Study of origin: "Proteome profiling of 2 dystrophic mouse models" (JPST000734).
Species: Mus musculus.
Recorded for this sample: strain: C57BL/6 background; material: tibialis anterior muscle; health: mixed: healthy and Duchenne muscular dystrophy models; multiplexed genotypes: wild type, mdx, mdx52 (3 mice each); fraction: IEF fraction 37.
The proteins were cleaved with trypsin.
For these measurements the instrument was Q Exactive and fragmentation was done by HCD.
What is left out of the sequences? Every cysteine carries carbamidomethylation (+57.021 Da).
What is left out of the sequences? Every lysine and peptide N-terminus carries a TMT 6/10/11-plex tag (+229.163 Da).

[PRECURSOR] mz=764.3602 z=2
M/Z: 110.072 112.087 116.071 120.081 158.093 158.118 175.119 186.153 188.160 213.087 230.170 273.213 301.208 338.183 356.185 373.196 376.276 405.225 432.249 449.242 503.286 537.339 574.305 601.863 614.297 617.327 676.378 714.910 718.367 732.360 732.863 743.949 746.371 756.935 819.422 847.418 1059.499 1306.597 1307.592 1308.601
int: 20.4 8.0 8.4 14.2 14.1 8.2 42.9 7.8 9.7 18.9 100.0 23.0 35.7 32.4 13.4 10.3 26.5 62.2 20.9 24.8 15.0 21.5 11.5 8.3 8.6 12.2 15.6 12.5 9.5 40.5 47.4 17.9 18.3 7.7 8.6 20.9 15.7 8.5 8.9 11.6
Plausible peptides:
* AMANETPDFM(ox)R (99%)
PTMs: oxidation on M10
Calculated monoisotopic mass: 1526.7060 Da
Error: -0.1 ppm
Explained intensity: 61%
Precursor neutral mass: 1526.706 Da
Order not shown by the fragments: P7-D8, F9-M10
Explained peaks:
ion	m/z
y1+	175.119
b1+	301.208
b2+	432.249
b3+	503.286
b4+	617.327
b5+	746.371
b6+	847.418
b8+	1059.499
y1-NH3+	158.093
y3-CH4SO+	405.225
a1+	273.213
a6+	819.422
prec-CH4SO++	732.360
immonium R-NH3	112.087
immonium F	120.081
tag ion	230.170
prec-CH4SO++ iso1	732.863